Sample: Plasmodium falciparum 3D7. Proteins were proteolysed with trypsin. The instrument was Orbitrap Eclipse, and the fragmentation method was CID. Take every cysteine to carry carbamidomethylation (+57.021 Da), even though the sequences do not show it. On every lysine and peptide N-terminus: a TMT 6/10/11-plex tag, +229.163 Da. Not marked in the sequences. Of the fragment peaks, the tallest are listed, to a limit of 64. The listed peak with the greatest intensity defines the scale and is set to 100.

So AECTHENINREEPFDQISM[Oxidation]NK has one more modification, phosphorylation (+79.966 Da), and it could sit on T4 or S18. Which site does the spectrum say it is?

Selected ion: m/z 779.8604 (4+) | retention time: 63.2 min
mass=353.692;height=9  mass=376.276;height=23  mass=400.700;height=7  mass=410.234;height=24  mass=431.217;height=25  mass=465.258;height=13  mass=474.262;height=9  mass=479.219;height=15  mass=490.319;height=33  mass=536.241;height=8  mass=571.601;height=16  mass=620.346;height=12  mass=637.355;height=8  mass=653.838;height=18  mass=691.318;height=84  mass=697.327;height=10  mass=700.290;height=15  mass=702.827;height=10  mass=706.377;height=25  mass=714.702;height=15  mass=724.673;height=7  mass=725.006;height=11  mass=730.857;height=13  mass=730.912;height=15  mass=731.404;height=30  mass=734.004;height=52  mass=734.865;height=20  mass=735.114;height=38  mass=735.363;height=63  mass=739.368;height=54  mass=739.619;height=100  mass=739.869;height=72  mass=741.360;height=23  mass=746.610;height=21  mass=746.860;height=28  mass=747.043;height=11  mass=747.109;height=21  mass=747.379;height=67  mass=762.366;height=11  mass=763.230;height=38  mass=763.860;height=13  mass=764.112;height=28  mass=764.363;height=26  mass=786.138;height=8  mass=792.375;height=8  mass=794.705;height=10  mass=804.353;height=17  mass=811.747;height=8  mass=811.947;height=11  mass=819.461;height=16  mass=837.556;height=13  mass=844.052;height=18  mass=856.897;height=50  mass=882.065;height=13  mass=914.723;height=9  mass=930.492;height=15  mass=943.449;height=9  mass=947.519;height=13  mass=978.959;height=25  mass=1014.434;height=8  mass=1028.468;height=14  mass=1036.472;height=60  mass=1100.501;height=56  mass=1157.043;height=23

Looking at b16 3+ at 734.004, b15 2+ at 1036.472 and b16 2+ at 1100.501, the match is with S18, not with T4. S18 carries the modification: AECTHENINREEPFDQIS[Phospho]M[Oxidation]NK.

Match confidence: 0.99
Peaks accounted for:
1036.47  b15 2+
1100.50  b16 2+
734.00  b16 3+
856.90  b12 2+
490.32  y2
764.11  parent-CH4SO 4+ isotope
764.36  parent-CH4SO 4+ 2nd isotope
978.96  b14 2+
706.38  y4-H3PO4
410.23  y5-H3PO4 2+
376.28  y1
1157.04  b17 2+
653.84  y9-H3PO4 2+
804.35  y4
819.46  y5-H3PO4
571.60  b12 3+
479.22  b6 2+
1028.47  y6-NH3
763.86  parent-CH4SO 4+
947.52  y6-H3PO4
702.83  y9 2+
353.69  y4-H3PO4 2+
474.26  y6-H3PO4 2+
536.24  b7 2+
637.36  y3
792.38  b11 2+